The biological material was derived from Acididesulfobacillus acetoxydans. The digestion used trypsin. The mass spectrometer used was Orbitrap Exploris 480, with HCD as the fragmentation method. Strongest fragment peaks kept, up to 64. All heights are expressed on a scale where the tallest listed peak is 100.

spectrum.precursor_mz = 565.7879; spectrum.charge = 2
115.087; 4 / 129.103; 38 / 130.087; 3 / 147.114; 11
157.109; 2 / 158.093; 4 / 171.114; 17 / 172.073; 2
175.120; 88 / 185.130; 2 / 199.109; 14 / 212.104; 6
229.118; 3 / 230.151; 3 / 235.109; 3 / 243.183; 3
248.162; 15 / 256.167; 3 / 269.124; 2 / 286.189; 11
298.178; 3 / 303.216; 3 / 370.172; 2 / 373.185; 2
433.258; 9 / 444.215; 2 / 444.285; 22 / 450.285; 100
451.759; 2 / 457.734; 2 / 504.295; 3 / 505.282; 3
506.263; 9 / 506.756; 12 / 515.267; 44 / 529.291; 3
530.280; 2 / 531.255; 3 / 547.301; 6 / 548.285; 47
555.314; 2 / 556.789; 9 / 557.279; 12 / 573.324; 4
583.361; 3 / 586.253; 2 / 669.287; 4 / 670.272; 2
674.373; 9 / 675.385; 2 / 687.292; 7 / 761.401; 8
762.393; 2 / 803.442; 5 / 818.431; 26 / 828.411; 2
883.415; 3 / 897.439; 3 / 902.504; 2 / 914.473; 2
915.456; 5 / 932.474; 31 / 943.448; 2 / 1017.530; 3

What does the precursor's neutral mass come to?
Take the m/z, subtract 1.00728, multiply what remains by 2, and you get 1129.561 Da.

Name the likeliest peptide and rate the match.
* TPNGSTEPVTK (99%)

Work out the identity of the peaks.
y10(2+) (515.27); y1-H2O (129.10); y9 (932.47); y8 (818.43); y4 (444.29); a2 (171.11); y2 (248.16); b2 (199.11); p-NH3(2+) (557.28); y10-NH3(2+) (506.76); y1 (147.11); y6 (674.37); y10-H2O(2+) (506.26); p-H2O(2+) (556.79); y7 (761.40); b7 (687.29); int(PN) (212.10); y9-NH3 (915.46); y5 (573.32); b7-H2O (669.29); b9 (883.42); int(PVT) (298.18); y1-NH3 (130.09); y2-H2O (230.15); int(PNGSTE) (586.25); b4 (370.17); y9-H2O(2+) (457.73); int(NG) (172.07); y5-H2O (555.31); b7-NH3 (670.27); y9-H2O (914.47); int(PNG) (269.12)

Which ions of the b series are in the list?
b2, b4, b7 and b9.

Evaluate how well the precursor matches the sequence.
Taking 565.7880 as the calculated m/z, the error equals -0.2 ppm.

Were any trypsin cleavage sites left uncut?
Zero.

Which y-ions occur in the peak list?
y1, y2, y4, y5, y6, y7, y8, y9 and y10.